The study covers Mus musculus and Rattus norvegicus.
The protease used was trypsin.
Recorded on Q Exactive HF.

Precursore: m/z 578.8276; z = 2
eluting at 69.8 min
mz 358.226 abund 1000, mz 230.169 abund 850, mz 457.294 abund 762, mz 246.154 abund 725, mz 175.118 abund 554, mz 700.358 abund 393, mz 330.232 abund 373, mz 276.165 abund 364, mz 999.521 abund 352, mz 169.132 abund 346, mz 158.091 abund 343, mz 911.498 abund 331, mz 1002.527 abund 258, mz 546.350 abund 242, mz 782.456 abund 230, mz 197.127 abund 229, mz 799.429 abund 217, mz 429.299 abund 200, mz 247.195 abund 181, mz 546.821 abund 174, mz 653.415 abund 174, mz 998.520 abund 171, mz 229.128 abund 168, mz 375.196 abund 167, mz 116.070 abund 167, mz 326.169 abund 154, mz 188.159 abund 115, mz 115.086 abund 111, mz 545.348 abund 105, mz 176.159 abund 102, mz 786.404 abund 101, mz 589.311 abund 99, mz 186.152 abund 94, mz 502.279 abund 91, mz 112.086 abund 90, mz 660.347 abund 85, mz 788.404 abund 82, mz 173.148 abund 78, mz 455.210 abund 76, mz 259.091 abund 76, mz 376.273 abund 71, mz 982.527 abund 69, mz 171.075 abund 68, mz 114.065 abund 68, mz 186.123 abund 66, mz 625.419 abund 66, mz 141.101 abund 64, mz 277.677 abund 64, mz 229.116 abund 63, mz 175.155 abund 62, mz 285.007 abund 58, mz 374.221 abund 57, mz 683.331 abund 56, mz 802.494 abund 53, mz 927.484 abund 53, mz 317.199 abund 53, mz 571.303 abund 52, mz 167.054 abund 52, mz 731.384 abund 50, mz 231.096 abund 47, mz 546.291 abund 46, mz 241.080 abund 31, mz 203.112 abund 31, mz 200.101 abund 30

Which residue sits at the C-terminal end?
R = arginine.

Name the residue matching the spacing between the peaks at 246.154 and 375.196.
The gap amounts to 129.042; the matching residue is glutamate (E) at residue mass 129.043.

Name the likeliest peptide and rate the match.
[TMT6plex]-QVPVEEAR 0.99

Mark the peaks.
R-NH3 immonium 112.09, y(1)-NH3+ 158.09, internal VP-CO 169.13, y(1)+ 175.12, internal VP 197.13, internal VE 229.12, y(2)-NH3+ 229.13, intact tag 230.17, internal EE-CO 231.10, internal EE-H2O 241.08, y(2)+ 246.15, internal EE 259.09, internal PVE 326.17, a(1)+ 330.23, b(1)+ 358.23, y(3)+ 375.20, a(2)+ 429.30, internal PVEE 455.21, b(2)+ 457.29, a(4)+ 625.42, b(4)+ 653.42, y(6)-NH3+ 683.33, y(6)+ 700.36, b(5)+ 782.46, y(7)+ 799.43, b(6)+ 911.50, b(7)+ 982.53

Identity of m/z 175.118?
m/z: 175.118 | Ion: y(1)+ | Description: the last residue (R), charge 1+

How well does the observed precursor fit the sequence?
A theoretical m/z of 578.8298 puts the error at -3.8 ppm.